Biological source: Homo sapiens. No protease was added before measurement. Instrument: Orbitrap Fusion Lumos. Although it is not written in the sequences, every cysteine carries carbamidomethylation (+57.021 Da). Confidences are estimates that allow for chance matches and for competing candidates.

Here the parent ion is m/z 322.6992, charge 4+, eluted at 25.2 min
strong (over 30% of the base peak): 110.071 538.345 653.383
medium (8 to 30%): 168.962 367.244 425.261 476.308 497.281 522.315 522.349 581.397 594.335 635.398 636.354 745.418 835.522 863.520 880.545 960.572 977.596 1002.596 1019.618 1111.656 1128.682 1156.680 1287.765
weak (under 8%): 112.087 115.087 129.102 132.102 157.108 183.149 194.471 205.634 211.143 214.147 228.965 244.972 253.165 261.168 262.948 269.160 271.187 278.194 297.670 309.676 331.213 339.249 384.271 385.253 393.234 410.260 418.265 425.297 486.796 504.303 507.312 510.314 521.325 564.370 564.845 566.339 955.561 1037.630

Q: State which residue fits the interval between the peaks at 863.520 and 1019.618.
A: The spacing of 156.098 matches arginine (R), whose residue mass is 156.101.

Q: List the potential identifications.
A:
  RPRKDPLRHL | 0.99

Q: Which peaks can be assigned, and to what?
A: [(110.07, "imm(H)"), (112.09, "imm(R-NH3)"), (132.10, "y1"), (183.15, "internal PL-CO"), (205.63, "b3^2"), (211.14, "internal PL"), (261.17, "b4-NH3^2"), (269.16, "y2"), (367.24, "internal PLR"), (393.23, "b3-NH3"), (410.26, "b3"), (425.26, "y3"), (497.28, "internal PRKD"), (504.30, "internal PLRH"), (510.31, "b8^2"), (521.33, "b4-NH3"), (538.35, "y4"), (566.34, "y9^2"), (594.34, "internal PRKDP"), (635.40, "y5"), (636.35, "b5-NH3"), (653.38, "b5"), (835.52, "a7"), (863.52, "b7"), (1002.60, "b8-NH3"), (1019.62, "b8"), (1128.68, "a9"), (1156.68, "b9"), (1287.77, "prec")]

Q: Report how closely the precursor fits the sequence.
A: Referenced to the computed m/z of 322.6994, the error is -0.5 ppm.

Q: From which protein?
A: Zinc phosphodiesterase ELAC protein 2 (ELAC2, Q9BQ52), residues 31 to 40.

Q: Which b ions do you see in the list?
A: b3, b5, b7, b8 and b9.

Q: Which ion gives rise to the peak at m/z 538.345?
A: What appears at m/z 538.345 is y4, namely the last 4 residues (LRHL), charge 1+.